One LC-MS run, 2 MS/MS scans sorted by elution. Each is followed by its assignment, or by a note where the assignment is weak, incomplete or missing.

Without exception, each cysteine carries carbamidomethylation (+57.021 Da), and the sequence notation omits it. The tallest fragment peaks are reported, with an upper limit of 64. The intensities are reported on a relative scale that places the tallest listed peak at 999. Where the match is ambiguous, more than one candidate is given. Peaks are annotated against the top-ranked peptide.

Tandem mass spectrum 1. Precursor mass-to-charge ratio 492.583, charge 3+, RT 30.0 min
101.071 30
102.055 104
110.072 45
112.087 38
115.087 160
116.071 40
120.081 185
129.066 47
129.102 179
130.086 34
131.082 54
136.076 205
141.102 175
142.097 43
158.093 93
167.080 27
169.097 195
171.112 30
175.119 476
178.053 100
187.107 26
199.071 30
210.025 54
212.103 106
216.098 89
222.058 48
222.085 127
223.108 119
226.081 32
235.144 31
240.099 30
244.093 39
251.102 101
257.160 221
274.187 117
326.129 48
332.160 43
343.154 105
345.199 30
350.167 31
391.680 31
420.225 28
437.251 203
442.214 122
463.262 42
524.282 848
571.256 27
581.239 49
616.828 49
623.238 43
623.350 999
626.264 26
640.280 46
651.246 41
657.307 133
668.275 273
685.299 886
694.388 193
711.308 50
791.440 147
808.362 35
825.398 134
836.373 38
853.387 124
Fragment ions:
ion	m/z
y5	623.350
b6	685.299
y4	524.282
y1	175.119
b6-NH3	668.275
y2-NH3	257.160
imm(Y)	136.076
y3	437.251
internal PA	169.097
y6	694.388
internal PA-CO	141.102
y7	791.440
a8	825.398
a6	657.307
b8	853.387
internal NRGN	442.214
internal SY-CO	223.108
y2	274.187
internal NP	212.103
b6(2+)	343.154
internal SY	251.102
y1-NH3	158.093
a2	216.098
y11(2+)	616.828
b2	244.093
imm(R-NH3)	112.087
b2-H2O	226.081
b7(2+)	391.680
internal AV	171.112
imm(Q)	101.071
y3-NH3	420.225
b5	571.256
internal VS	187.107
Match: N[+0.9840]QNRGNPAVSYVR - 60%; alternatively NQ[+0.9840]NRGNPAVSYVR - 35%
Too few site-determining ions to place the modification firmly.
Protein: IgGFc-binding protein (FCGBP, Q9Y6R7) | Organism: Homo sapiens

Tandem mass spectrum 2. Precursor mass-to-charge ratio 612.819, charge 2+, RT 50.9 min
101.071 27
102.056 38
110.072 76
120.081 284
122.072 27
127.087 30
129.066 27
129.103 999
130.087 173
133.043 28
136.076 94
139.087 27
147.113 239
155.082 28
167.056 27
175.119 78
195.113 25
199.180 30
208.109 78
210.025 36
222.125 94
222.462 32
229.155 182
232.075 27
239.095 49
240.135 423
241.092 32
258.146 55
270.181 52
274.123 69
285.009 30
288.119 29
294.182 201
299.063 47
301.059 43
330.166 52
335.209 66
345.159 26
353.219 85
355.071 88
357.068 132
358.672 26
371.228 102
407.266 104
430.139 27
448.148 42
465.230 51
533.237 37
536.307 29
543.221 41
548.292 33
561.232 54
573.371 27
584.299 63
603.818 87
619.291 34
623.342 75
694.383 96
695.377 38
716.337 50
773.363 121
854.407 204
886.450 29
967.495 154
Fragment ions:
ion	m/z
y1-H2O	129.103
b2-H2O	240.135
imm(F)	120.081
y1	147.113
y7	854.407
y2	294.182
y1-NH3	130.087
y8	967.495
y3	407.266
b3	371.228
y6	694.383
p-H2O(2+)	603.818
b3-H2O	353.219
y5	623.342
internal LC	274.123
b2	258.146
internal SEL	330.166
internal CASE	448.148
a1	102.056
y9(2+)	548.292
y4	536.307
internal ASE	288.119
imm(C(cam))	133.043
internal CA	232.075
internal LCA	345.159
Match: EKLCASELFK - 99%
Matched intensity: 64% | Cleavages seen: 9 of 9 | Protein: Unconventional myosin-Ia (MYO1A, Q9UBC5) | Organism: Homo sapiens

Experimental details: Organism: Homo sapiens. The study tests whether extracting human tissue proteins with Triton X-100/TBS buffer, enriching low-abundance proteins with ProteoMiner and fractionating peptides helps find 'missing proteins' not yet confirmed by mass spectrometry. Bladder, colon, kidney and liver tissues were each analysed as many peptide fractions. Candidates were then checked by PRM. Experimental condition: material: colon tissue; method: LC-MS/MS, Q Exactive HF. The digestion used trypsin. The experiment used HCD for fragmentation.